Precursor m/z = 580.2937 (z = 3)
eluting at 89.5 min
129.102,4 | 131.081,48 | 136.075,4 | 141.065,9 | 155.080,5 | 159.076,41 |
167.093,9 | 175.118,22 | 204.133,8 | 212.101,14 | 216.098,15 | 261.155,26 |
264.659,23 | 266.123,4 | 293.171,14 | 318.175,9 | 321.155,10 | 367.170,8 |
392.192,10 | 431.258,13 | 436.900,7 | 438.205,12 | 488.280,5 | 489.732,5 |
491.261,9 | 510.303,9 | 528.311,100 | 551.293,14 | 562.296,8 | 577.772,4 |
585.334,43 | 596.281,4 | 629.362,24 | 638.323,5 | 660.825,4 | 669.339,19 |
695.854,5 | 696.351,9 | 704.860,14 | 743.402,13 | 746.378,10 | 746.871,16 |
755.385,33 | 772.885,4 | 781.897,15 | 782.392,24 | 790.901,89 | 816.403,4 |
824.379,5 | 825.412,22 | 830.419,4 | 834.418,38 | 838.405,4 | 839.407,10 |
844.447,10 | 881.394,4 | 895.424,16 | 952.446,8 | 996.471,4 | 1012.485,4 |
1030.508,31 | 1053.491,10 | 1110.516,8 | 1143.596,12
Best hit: ASATAH(+57.02)IGETNTPGLGGK, good
Formula: C72H119N23O27
Matched intensity: 76%
Observed mass: 1737.859 Da
Order not fixed by the main ion series: G8-E9, G14-L15, G17-K18
What each peak is: y1-H2O+ 129.102, y3++ 131.081, b2-H2O+ 141.065, PG internal 155.080, b2+ 159.076, y2+ 204.133, b3-H2O+ 212.101, TN internal 216.098, y3+ 261.155, y6++ 264.659, AH(+57.02) internal 266.123, TAH(+57.02) internal 367.170, y5+ 431.258, ATAH(+57.02) internal 438.205, b10-H2O++ 489.732, y6+ 528.311, b6+ 596.281, y7+ 629.362, y13-NH3++ 660.825, y13++ 669.339, y14-H2O++ 695.854, y14-NH3++ 696.351, y14++ 704.860, y8+ 743.402, y15-H2O++ 746.378, y15-NH3++ 746.871, y15++ 755.385, y16-H2O++ 781.897, y16-NH3++ 782.392, y16++ 790.901, y17-H2O++ 825.412, y17++ 834.418, y9+ 844.447, b9+ 895.424, b10+ 996.471, y11+ 1030.508, b11+ 1110.516, y12+ 1143.596

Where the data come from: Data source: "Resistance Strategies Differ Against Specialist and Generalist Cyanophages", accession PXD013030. The sample was digested using trypsin. Recorded with HCD fragmentation (instrument: Q Exactive).